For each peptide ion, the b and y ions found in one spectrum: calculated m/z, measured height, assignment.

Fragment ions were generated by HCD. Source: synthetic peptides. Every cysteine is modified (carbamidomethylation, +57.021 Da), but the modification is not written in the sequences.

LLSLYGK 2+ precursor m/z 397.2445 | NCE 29
- 147.113=11.00 = y1+
- 204.134=45.00 = y2+
- 227.175=17.00 = b2+
- 314.207=5.00 = b3+
- 367.198=68.99 = y3+
- 480.282=11.00 = y4+
- 567.314=100.00 = y5+
- 680.398=30.00 = y6+

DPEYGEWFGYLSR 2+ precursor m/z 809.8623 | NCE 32
- 175.119=9.00 = y1+
- 213.087=41.99 = b2+
- 262.151=10.00 = y2+
- 342.130=89.01 = b3+
- 375.235=12.00 = y3+
- 505.193=9.00 = b4+
- 538.298=7.00 = y4+
- 562.214=8.00 = b5+
- 595.320=37.99 = y5+
- 691.257=10.00 = b6+
- 742.388=41.99 = y6+
- 752.349=3.00 = y12++
- 877.336=4.00 = b7+
- 928.468=50.00 = y7+
- 1024.405=1.00 = b8+
- 1057.510=18.99 = y8+
- 1114.532=100.00 = y9+
- 1277.595=56.01 = y10+
- 1406.638=14.00 = y11+

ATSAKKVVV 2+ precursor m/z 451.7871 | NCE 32
- 118.086=29.00 = y1+
- 173.092=75.00 = b2+
- 217.155=64.01 = y2+
- 260.124=3.00 = b3+
- 322.229=9.00 = y6++
- 331.161=5.00 = b4+
- 365.745=91.02 = y7++
- 393.248=14.00 = b8++
- 416.269=100.00 = y8++
- 444.318=29.00 = y4+
- 459.256=8.00 = b5+
- 572.413=36.01 = y5+
- 587.351=22.00 = b6+
- 643.450=32.01 = y6+
- 686.420=52.98 = b7+
- 730.482=75.98 = y7+
- 785.488=16.00 = b8+
- 831.530=10.00 = y8+

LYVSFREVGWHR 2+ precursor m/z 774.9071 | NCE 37
- 175.119=100.00 = y1+
- 277.155=45.00 = b2+
- 312.178=9.00 = y2+
- 376.223=5.00 = b3+
- 498.257=5.00 = y3+
- 555.279=13.00 = y4+
- 636.833=4.00 = y10++
- 654.347=18.99 = y5+
- 687.851=4.00 = b11++
- 783.390=18.99 = y6+
- 895.467=7.00 = b7+
- 1051.557=15.00 = b9+
- 1086.559=4.00 = y8+
- 1237.636=20.00 = b10+
- 1374.695=8.00 = b11+

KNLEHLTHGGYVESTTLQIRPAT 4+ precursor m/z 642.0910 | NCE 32
- 120.066=8.00 = y1+
- 243.145=2.00 = b2+
- 288.155=15.00 = y3+
- 343.203=5.00 = y6++
- 356.229=2.00 = b3+
- 399.745=6.00 = y7++
- 417.547=2.00 = b11+++
- 444.257=34.01 = y4+
- 450.269=1.00 = y8++
- 450.570=3.00 = b12+++
- 485.272=3.00 = b4+
- 487.264=4.00 = b8++
- 493.584=15.00 = b13+++
- 515.775=2.00 = b9++
- 522.595=5.00 = b14+++
- 544.286=14.00 = b10++
- 557.341=72.02 = y5+
- 622.331=5.00 = b5+
- 625.817=37.99 = b11++
- 675.352=42.99 = b12++
- 685.399=100.00 = y6+
- 735.415=3.00 = b6+
- 739.873=54.98 = b13++
- 760.069=8.00 = b20+++
- 783.389=18.99 = b14++
- 792.420=1.00 = b21+++
- 798.483=33.01 = y7+
- 813.087=1.00 = y22+++
- 833.913=8.00 = b15++
- 836.462=3.00 = b7+
- 884.437=11.00 = b16++
- 899.531=14.00 = y8+
- 940.979=3.00 = b17++
- 973.521=3.00 = b8+
- 1000.579=2.00 = y9+
- 1005.008=3.00 = b18++
- 1087.611=2.00 = y10+

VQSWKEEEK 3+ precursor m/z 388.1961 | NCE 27
- 147.113=29.17 = y1+
- 228.134=25.00 = b2+
- 276.155=33.33 = y2+
- 315.174=6.25 = b5++
- 331.671=8.33 = y5++
- 405.198=10.42 = y3+
- 424.711=18.75 = y6++
- 468.227=100.00 = y7++
- 532.256=33.33 = y8++
- 534.241=41.67 = y4+
- 662.336=50.00 = y5+
- 848.415=10.42 = y6+
- 935.447=4.17 = y7+

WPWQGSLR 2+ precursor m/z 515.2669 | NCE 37
- 175.119=26.00 = y1+
- 284.139=25.00 = b2+
- 288.203=5.00 = y2+
- 373.701=3.00 = y6++
- 375.235=4.00 = y3+
- 422.227=27.00 = y7++
- 432.257=54.00 = y4+
- 470.219=4.00 = b3+
- 560.315=100.00 = y5+
- 746.394=79.98 = y6+
- 843.447=85.01 = y7+

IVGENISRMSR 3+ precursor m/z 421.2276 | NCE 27
- 175.119=2.00 = y1+
- 213.160=4.00 = b2+
- 432.229=4.00 = y7++
- 496.751=1.00 = y8++
- 525.261=100.00 = y9++
- 574.796=38.99 = y10++

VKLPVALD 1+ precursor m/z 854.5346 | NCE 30
- 228.171=8.00 = b2+
- 247.129=2.00 = y2+
- 318.166=7.00 = y3+
- 341.255=9.00 = b3+
- 438.307=4.00 = b4+
- 514.287=100.00 = y5+
- 608.413=16.00 = b6+
- 627.371=21.00 = y6+
- 721.497=18.01 = b7+
- 755.466=3.00 = y7+

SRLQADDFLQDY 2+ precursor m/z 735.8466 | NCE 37
- 182.081=25.00 = y1+
- 244.140=4.00 = b2+
- 297.108=12.00 = y2+
- 357.224=3.00 = b3+
- 393.691=1.00 = b7++
- 425.167=2.00 = y3+
- 485.283=8.00 = b4+
- 556.320=4.00 = b5+
- 671.347=20.00 = b6+
- 786.374=100.00 = b7+
- 933.442=40.99 = b8+
- 1046.526=13.00 = b9+
- 1174.585=5.00 = b10+
- 1289.612=3.00 = b11+

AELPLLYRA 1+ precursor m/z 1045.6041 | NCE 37
- 201.087=41.99 = b2+
- 246.156=8.00 = y2+
- 314.171=36.01 = b3+
- 409.219=11.00 = y3+
- 411.224=41.99 = b4+
- 522.303=6.00 = y4+
- 524.308=28.00 = b5+
- 637.392=13.00 = b6+
- 732.440=18.01 = y6+
- 845.524=48.00 = y7+
- 956.556=7.00 = b8+
- 974.567=100.00 = y8+

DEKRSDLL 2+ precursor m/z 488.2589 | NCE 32
- 132.102=42.99 = y1+
- 245.077=15.00 = b2+
- 245.186=15.00 = y2+
- 308.656=16.00 = b5++
- 366.170=100.00 = b6++
- 366.224=25.00 = y6++
- 422.712=28.00 = b7++
- 430.745=37.01 = y7++
- 529.273=5.00 = b4+
- 603.346=21.00 = y5+
- 616.305=22.00 = b5+
- 731.332=77.00 = b6+
- 731.441=30.00 = y6+
- 844.416=35.01 = b7+
- 860.484=2.00 = y7+

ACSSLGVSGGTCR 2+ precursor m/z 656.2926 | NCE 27
- 175.119=3.00 = y1+
- 232.075=30.00 = b2+
- 319.107=8.00 = b3+
- 335.150=2.00 = y2+
- 406.139=5.00 = b4+
- 436.197=2.00 = y3+
- 453.727=1.00 = y9++
- 493.219=5.00 = y4+
- 519.223=6.00 = b5+
- 540.759=2.00 = y11++
- 550.240=22.00 = y5+
- 576.245=4.00 = b6+
- 620.774=5.00 = y12++
- 637.272=75.00 = y6+
- 675.313=5.00 = b7+
- 736.341=18.99 = y7+
- 762.345=2.00 = b8+
- 793.362=100.00 = y8+
- 906.446=20.00 = y9+
- 993.478=18.01 = y10+
- 1080.510=45.00 = y11+